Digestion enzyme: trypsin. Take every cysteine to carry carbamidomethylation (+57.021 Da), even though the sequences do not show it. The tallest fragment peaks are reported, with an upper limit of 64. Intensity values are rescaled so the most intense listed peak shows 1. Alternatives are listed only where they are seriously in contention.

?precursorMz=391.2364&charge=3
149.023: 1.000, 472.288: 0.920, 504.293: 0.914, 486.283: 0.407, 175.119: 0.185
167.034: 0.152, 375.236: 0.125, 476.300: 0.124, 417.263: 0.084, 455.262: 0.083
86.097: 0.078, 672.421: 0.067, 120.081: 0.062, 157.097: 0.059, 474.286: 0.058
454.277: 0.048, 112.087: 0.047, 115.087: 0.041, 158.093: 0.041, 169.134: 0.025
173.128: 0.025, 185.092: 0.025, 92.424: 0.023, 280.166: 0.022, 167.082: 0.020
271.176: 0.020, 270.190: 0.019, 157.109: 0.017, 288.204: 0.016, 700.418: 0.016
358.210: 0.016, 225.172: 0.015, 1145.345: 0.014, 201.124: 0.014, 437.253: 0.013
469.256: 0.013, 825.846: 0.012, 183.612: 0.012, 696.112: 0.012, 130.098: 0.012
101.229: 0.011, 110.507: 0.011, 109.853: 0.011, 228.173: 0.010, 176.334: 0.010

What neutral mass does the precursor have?
With 1.00728 as the proton mass, (m/z − 1.00728) × 3 = 1170.687 Da.

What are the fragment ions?
y1 +R (175.119), y2 +L (288.204), y3 +S (375.236), y4 +P (472.288), b2 +RL (270.190), b3 +F (417.263), b4 +S (504.293), b6 +PV (700.418), y1-H2O (157.109), y1-NH3 (158.093), y2-NH3 (271.176), y3-NH3 (358.210), y4-H2O (454.277), y4-NH3 (455.262), b4-H2O (486.283), a4 (476.300), a6 (672.421), int(SP-CO) (157.097), int(SP-H2O) (167.082), int(SL-CO) (173.128), int(SP) (185.092), int(SL) (201.124), imm(L/I) (86.097), imm(R-NH3) (112.087), imm(F) (120.081)

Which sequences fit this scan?
RLFSPVPSLR - confident, 99%

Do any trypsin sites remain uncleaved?
Count: 1. Location: after R1.